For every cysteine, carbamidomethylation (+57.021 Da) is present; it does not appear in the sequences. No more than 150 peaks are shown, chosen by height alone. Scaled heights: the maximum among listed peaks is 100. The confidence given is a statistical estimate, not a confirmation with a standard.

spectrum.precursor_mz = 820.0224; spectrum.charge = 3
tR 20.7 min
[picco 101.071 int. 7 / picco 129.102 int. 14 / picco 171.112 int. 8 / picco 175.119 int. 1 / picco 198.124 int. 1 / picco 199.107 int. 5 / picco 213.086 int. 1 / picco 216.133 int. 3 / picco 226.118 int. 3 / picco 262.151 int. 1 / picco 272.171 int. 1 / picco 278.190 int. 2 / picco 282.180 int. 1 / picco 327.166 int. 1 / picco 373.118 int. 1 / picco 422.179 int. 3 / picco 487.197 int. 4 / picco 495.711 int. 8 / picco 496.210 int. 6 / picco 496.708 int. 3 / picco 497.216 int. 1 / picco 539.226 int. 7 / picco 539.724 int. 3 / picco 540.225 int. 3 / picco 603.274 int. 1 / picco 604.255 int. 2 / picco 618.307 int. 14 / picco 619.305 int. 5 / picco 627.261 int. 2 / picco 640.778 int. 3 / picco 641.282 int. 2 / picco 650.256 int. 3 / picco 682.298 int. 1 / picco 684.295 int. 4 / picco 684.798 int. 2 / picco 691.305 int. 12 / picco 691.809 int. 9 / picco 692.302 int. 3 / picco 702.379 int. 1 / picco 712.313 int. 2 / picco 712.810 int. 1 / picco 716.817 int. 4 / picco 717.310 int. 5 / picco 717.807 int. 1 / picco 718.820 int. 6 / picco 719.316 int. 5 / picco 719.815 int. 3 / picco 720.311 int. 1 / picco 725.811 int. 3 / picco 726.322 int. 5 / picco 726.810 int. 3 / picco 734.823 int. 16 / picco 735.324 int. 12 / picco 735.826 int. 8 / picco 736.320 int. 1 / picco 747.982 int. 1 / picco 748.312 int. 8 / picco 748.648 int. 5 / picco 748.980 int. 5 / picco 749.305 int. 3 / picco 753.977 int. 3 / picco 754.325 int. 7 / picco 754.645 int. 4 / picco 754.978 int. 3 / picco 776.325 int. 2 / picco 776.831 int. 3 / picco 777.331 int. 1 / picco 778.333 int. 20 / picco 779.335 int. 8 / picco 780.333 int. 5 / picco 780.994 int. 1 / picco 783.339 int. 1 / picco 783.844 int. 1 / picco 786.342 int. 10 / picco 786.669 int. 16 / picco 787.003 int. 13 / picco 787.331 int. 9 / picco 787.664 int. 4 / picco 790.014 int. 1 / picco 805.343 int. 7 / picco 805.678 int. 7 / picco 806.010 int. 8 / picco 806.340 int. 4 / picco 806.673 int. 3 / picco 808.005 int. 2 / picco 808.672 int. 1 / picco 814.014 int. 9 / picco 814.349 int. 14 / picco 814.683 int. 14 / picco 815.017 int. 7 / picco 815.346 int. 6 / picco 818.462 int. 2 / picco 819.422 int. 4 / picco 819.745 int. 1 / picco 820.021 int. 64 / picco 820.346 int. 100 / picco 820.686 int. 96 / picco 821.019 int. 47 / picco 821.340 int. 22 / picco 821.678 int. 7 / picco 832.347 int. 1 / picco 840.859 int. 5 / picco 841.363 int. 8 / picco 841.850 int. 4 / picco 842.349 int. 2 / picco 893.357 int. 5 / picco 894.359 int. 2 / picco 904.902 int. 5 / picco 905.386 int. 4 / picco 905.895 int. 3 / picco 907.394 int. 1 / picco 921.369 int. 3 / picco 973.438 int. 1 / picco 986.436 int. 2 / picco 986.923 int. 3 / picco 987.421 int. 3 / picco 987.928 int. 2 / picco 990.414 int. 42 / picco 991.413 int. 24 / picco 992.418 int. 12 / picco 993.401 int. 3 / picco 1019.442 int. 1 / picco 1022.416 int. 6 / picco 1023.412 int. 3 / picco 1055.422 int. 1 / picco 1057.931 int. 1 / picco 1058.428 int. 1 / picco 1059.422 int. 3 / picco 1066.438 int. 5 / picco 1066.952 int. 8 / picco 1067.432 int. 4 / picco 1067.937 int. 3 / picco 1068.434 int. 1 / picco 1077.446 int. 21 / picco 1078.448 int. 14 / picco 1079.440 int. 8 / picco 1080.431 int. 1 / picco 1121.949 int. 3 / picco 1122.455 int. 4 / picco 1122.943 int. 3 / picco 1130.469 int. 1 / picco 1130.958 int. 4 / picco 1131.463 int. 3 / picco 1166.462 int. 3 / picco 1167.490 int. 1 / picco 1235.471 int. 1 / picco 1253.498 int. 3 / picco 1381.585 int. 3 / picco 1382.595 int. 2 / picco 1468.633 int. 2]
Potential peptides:
1) TPQCYKEDGSSKSPDCPVCSR, 0.99
Elemental formula: C98H156N30O38S3
Mass error: +3.9 ppm
Intensity explained: 49%
Bonds covered: 16 of 20
From protein: E3 ubiquitin-protein transferase MAEA (MAEA, Q7L5Y9)
Residues: 299-319
Observed mass: 2457.045 Da
Identified fragments: 175.119 -> y1 | 262.151 -> y2 | 422.179 -> y3 | 618.307 -> y5 | 778.333 -> y6 | 893.357 -> y7 | 990.414 -> y8 | 495.711 -> y8++ | 1077.446 -> y9 | 539.226 -> y9++ | 603.274 -> y10++ | 718.820 -> y13++ | 776.325 -> y14++ | 904.902 -> y16++ | 986.436 -> y17++ | 1066.438 -> y18++ | 1130.469 -> y19++ | 199.107 -> b2 | 327.166 -> b3 | 487.197 -> b4 | 650.256 -> b5 | 907.394 -> b7 | 1022.416 -> b8 | 1166.462 -> b10 | 1253.498 -> b11 | 627.261 -> b11++ | 1381.585 -> b12 | 691.305 -> b12++ | 1468.633 -> b13 | 734.823 -> b13++ | 783.339 -> b14++ | 840.859 -> b15++ | 1059.422 -> y9-H2O | 1057.931 -> y18-NH3++ | 1121.949 -> y19-NH3++ | 682.298 -> b12-H2O++ | 725.811 -> b13-H2O++ | 726.322 -> b13-NH3++ | 832.347 -> b15-NH3++ | 171.112 -> a2 | 814.014 -> precursor-H2O+++ | 820.021 -> precursor+++ | 198.124 -> internal PQ-CO | 213.086 -> internal PD | 216.133 -> internal SK | 226.118 -> internal PQ | 373.118 -> internal PDC | 101.071 -> imm Q | 496.210 -> y8++ isotope | 496.708 -> y8++ 2nd isotope | 539.724 -> y9++ isotope | 540.225 -> y9++ 2nd isotope | 619.305 -> y5 isotope | 691.809 -> b12++ isotope | 719.316 -> y13++ isotope | 719.815 -> y13++ 2nd isotope | 720.311 -> y13++ 3rd isotope | 735.324 -> b13++ isotope | 735.826 -> b13++ 2nd isotope | 776.831 -> y14++ isotope | 777.331 -> y14++ 2nd isotope | 779.335 -> y6 isotope | 780.333 -> y6 2nd isotope | 783.844 -> b14++ isotope | 814.349 -> precursor-H2O+++ isotope | 814.683 -> precursor-H2O+++ 2nd isotope | 815.017 -> precursor-H2O+++ 3rd isotope | 841.363 -> b15++ isotope | 894.359 -> y7 isotope | 991.413 -> y8 isotope | 992.418 -> y8 2nd isotope | 1023.412 -> b8 isotope | 1058.428 -> y18-NH3++ isotope | 1078.448 -> y9 isotope | 1122.455 -> y19-NH3++ isotope | 1382.595 -> b12 isotope

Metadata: The sample under study is from Homo sapiens. Conditions of this sample: extract: whole proteome; method: triplex SILAC (light/medium/heavy), basic reversed-phase fractionation, Q Exactive; silac mix: light DMSO, medium lenalidomide 1 uM, heavy lenalidomide 10 uM; fraction: 09. Digestion: trypsin. Method used for fragmentation: HCD.